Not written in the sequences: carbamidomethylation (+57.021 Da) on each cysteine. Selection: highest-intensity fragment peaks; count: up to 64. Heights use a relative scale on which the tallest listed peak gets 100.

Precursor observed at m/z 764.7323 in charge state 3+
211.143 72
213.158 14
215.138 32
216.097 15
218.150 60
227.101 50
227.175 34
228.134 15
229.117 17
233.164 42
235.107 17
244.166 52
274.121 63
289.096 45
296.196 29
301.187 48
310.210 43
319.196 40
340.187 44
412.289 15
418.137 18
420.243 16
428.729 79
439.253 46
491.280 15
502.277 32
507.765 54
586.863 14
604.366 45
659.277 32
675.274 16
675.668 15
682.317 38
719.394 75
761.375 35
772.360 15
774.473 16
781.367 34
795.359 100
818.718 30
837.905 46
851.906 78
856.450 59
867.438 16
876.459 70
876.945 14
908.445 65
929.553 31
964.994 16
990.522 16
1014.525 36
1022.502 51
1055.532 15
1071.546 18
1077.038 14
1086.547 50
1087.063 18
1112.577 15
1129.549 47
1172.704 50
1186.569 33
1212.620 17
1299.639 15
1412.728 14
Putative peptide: IFSVGEECISGPELQTLLTAK
Chance of being right: 0.60
Observed mass: 2291.175 Da
Fragment annotation: 218.15 y2; 319.20 y3; 774.47 y7; 301.19 y3-H2O; 233.16 a2

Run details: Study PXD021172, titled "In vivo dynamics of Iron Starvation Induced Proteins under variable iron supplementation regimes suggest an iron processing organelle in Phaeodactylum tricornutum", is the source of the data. Species: Phaeodactylum tricornutum. Sample details: material: cells. Protease: trypsin. The experiment used Q Exactive Plus as its mass spectrometer.